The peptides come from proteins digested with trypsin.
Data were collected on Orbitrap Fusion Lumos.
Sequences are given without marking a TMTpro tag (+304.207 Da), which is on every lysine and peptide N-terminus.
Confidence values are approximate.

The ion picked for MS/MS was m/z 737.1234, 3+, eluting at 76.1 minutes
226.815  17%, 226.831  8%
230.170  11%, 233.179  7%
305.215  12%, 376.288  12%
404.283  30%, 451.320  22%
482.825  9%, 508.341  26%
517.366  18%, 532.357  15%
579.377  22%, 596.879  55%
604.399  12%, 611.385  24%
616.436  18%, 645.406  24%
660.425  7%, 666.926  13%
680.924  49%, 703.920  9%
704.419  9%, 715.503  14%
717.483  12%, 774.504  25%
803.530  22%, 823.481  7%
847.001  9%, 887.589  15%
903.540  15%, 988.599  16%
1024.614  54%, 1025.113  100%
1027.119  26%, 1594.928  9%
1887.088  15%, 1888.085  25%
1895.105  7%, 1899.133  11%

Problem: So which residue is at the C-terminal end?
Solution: Residue: lysine (K).

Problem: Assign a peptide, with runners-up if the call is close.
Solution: VLVVSADVYRPAAIK
Certainty: secure, 99%

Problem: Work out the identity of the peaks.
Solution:
305.215	intact tag
376.288	a1
404.283	b1
451.320	y1
517.366	b2
611.385	y8^2+
616.436	b3
703.920	b10^2+
704.419	y10^2+
715.503	b4
803.530	y5
823.481	b13^2+
847.001	y13^2+
903.540	y14^2+
988.599	b7
Likely also present: SLVLGISGGQDSTLAGK [z=3] - y2 508.341, y3 579.377, b3 604.399, b4 717.483, b5 774.504, b6 887.589